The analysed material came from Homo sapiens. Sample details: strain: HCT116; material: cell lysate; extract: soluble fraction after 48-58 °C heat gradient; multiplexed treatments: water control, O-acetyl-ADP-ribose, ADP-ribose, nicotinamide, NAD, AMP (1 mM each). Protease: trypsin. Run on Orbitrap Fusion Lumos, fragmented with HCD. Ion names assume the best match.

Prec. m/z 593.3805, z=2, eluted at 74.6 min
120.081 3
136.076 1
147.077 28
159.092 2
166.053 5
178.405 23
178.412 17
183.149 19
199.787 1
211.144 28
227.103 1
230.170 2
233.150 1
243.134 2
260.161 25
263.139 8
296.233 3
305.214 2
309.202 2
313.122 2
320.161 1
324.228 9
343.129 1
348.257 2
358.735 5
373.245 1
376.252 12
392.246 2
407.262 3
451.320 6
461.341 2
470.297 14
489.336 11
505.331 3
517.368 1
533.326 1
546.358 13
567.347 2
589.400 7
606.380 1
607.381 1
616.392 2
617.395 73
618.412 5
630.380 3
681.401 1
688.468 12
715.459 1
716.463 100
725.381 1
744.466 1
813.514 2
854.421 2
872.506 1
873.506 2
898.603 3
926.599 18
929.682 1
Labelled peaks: y1 +Q 147.077; y2 +I 260.161; y3 +L 373.245; y4 +P 470.297; b1 +[TMTpro]-A 376.252; b2 +I 489.336; b3 +G 546.358; b4 +A 617.395; b5 +V 716.463; b6 +P 813.514; b7 +L 926.599; y2-17 243.134; a1 348.257; a2 461.341; a4 589.400; a5 688.468; a7 898.603; int PL-28 183.149; int PL 211.144; int PLI 324.228; tag ion 305.214
Call: [TMTpro]-AIGAVPLIQ, 99%
Chemical formula: C49[13C]7H97N11[15N]2O14 | Calculated mass: 1184.7453 Da | Mass error: +0.9 ppm | Intensity explained: 76% | Bonds covered: 8 of 8 | Precursor neutral mass: 1184.746 Da